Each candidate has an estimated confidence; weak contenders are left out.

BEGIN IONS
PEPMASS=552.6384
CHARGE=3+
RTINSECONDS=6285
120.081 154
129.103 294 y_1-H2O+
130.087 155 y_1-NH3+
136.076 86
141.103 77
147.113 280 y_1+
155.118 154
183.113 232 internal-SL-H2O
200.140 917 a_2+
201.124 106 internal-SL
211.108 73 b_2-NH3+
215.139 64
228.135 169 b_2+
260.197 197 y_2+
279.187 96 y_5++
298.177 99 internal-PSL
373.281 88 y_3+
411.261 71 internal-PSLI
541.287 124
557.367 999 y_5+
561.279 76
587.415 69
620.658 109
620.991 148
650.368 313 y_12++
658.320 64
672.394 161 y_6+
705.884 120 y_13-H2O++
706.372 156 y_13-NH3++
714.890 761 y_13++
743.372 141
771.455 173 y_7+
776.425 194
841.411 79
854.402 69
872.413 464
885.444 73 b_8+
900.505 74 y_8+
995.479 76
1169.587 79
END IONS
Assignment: NLESRGVEVDPSLIK (very high)
Mods: none | Formula: C71H122N20O25 | Mass error: +2.6 ppm | Bonds covered: 9 of 14 | Measured neutral mass: 1654.893 Da

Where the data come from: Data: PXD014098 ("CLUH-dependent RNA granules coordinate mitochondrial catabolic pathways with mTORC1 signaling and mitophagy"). The sample was obtained from Mus musculus. Recorded for this sample: material: primary hepatocytes; genotype: liver-specific Cluh knockout. Enzyme: trypsin. How were the spectra acquired? On Q Exactive, using HCD.